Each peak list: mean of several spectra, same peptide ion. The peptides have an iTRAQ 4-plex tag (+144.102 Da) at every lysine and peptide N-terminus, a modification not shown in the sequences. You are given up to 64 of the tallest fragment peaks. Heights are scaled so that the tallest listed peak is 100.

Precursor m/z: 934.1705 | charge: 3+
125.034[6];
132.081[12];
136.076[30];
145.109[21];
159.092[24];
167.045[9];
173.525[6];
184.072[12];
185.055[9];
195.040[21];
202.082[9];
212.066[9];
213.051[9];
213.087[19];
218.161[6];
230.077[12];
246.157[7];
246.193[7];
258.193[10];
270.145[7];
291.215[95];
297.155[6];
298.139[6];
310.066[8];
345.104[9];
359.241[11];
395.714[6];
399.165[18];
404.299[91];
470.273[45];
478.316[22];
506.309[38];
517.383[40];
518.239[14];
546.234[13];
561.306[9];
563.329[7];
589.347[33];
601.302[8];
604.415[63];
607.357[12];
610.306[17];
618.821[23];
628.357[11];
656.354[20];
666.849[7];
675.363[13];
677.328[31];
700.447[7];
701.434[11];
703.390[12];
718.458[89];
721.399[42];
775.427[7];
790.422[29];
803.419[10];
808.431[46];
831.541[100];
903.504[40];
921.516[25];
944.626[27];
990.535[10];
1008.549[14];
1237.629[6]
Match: TLFTNSLSNNINDDYIINSLLK 0.99
Modified residues: only the fixed ones
Protein match: Falcipain-3 (FP3, Q8IIL0)
Protein positions: 63-84
Organism: Plasmodium falciparum
Order taken from the database: N9-Y15
Marked peaks: 136.076 (imm Y), 145.109 (cleaved tag), 184.072 (int NS-H2O), 202.082 (int NS), 218.161 (a1), 230.077 (int ND), 246.157 (b1), 291.215 (y1), 345.104 (int NDD), 359.241 (b2), 404.299 (y2), 478.316 (a3), 506.309 (b3), 517.383 (y3), 589.347 (b4-H2O), 604.415 (y4), 607.357 (b4), 700.447 (y5-H2O), 701.434 (y5-NH3), 703.390 (b5-H2O), 718.458 (y5), 721.399 (b5), 790.422 (b6-H2O), 808.431 (b6), 831.541 (y6), 903.504 (b7-H2O), 921.516 (b7), 944.626 (y7), 990.535 (b8-H2O), 1008.549 (b8)

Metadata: The biological material was derived from Plasmodium falciparum. The experiment used HCD for fragmentation.